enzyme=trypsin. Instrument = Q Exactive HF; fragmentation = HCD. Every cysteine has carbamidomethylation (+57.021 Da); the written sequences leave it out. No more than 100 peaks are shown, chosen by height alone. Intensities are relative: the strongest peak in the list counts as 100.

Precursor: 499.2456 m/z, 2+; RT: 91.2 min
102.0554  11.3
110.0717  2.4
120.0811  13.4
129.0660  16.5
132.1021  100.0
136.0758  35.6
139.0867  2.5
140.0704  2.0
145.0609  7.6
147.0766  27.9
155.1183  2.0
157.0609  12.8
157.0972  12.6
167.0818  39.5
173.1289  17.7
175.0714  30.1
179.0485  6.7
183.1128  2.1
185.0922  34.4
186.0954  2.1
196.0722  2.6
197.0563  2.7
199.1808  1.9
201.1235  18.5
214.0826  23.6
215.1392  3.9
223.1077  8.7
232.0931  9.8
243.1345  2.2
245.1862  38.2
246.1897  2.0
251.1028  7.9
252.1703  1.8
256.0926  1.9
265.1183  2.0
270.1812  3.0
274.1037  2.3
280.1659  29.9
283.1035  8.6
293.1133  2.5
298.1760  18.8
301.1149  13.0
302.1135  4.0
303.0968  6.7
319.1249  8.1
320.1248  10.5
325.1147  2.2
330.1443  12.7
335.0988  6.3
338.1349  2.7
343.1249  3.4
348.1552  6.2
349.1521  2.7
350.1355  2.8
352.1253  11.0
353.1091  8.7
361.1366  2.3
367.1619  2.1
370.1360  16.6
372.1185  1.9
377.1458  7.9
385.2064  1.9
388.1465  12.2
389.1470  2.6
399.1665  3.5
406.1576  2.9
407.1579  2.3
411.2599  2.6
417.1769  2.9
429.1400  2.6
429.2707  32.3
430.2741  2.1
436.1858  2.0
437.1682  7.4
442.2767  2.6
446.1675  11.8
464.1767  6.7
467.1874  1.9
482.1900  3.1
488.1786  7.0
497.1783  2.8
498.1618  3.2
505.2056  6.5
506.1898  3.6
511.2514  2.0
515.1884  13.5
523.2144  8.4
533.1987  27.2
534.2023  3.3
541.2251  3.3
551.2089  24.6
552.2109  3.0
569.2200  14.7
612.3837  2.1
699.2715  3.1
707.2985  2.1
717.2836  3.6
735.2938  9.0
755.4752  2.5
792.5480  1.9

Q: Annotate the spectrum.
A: 132.1021 is y1; 136.0758 is imm. Y; 145.0609 is int(SG); 147.0766 is a2; 157.0609 is b2-H2O; 157.0972 is int(PS-CO); 167.0818 is int(PS-H2O); 173.1289 is int(SL-CO); 175.0714 is b2; 183.1128 is int(SL-H2O); 185.0922 is int(PS); 186.0954 is int(PS)+i; 201.1235 is int(SL); 214.0826 is b3-H2O; 223.1077 is int(SY-CO); 232.0931 is b3; 245.1862 is y2; 246.1897 is y2+i; 251.1028 is int(SY); 280.1659 is int(PSL-H2O); 298.1760 is int(PSL); 301.1149 is b4-H2O; 319.1249 is b4; 320.1248 is int(SSY-H2O); 330.1443 is int(SYP-H2O); 338.1349 is int(SSY); 348.1552 is int(SYP); 388.1465 is b5-H2O; 389.1470 is b5-H2O+i; 406.1576 is b5; 411.2599 is y4-H2O; 429.2707 is y4; 430.2741 is y4+i; 541.2251 is a6; 551.2089 is b6-H2O; 552.2109 is b6-H2O+i; 569.2200 is b6; 735.2938 is b8-H2O

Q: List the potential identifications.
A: SSGSSYPSLL
Match confidence: confident

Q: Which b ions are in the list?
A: b2, b3, b4, b5 and b6.